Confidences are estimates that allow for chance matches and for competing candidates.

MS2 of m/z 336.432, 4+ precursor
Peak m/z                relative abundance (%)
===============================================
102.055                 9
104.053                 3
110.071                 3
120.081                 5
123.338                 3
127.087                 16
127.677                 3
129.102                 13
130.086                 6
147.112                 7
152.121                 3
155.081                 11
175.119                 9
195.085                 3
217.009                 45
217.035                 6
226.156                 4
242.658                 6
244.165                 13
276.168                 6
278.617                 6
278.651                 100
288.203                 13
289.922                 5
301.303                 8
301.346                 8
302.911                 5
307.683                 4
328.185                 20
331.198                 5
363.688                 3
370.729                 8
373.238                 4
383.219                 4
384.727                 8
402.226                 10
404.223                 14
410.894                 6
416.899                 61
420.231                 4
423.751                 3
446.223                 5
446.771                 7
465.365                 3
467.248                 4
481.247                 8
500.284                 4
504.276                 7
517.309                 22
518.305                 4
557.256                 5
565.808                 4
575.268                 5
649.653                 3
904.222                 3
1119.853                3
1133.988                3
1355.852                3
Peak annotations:
- 147.112: y1 +K
- 244.165: y2 +P
- 331.198: y3 +S
- 446.223: y4 +D
- 575.268: y5 +E
- 278.651: b5 2+
- 328.185: b6 2+ +V
- 384.727: b7 2+ +L
- 129.102: y1-H2O
- 130.086: y1-NH3
- 226.156: y2-H2O
- 557.256: y5-H2O
- 102.055: imm. E
Match: RRAGDVLEDSPK
Match confidence: very strong
PTMs: none
Calculated mass: 1341.7001 Da
Share of listed intensity explained: 35%
Bond coverage: 7 of 11
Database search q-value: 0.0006
Organism: Mus musculus

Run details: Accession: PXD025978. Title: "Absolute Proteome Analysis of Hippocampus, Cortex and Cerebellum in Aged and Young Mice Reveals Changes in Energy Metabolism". The analysed material came from Mus musculus. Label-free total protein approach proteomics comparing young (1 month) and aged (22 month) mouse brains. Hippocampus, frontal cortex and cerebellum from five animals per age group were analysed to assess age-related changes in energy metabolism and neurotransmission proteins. Experimental condition: strain: C57BL/10J; extract: SDS lysate, MED FASP LysC and trypsin digest. Protease for the digest: trypsin. Spectra from Q Exactive HF, fragmentation method HCD.